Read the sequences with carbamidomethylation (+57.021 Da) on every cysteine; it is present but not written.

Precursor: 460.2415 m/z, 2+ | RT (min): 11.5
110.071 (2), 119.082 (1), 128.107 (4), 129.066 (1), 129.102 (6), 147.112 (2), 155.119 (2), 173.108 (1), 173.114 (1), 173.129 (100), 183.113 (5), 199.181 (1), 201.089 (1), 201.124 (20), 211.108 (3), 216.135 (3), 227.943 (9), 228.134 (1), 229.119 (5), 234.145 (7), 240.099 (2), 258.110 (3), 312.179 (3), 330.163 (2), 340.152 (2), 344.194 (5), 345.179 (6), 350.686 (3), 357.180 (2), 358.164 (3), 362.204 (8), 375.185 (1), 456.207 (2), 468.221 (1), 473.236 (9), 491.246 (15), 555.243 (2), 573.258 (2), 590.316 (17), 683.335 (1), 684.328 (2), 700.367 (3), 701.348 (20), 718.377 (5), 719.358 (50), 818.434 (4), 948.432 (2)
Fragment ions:
* 147.112 = y1
* 234.145 = y2
* 362.204 = y3
* 491.246 = y4
* 590.316 = y5
* 719.358 = y6
* 818.434 = y7
* 201.124 = b2
* 330.163 = b3
* 129.102 = y1-H2O
* 216.135 = y2-H2O
* 344.194 = y3-H2O
* 345.179 = y3-NH3
* 473.236 = y4-H2O
* 701.348 = y6-H2O
* 183.113 = b2-H2O
* 173.129 = a2
* 229.119 = internal VQ[Deamidated]
* 240.099 = internal EQ-H2O
* 258.110 = internal EQ
* 340.152 = internal Q[Deamidated]VE-H2O
* 357.180 = internal VEQ
* 358.164 = internal Q[Deamidated]VE
First choice: TVQ[Deamidated]VEQSK [secure, 99%]
Mods: deamidation on Q3; Theoretical neutral mass: 918.4658 Da; Matched intensity: 85%; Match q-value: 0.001; Observed mass: 918.468 Da

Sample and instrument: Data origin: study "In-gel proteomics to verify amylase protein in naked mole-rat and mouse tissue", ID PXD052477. Species in the dataset: Mus musculus and Heterocephalus glaber. Sample conditions: extract: in-gel tryptic digest. The digest was prepared with trypsin. MS/MS on Orbitrap Exploris 480, fragmentation by HCD.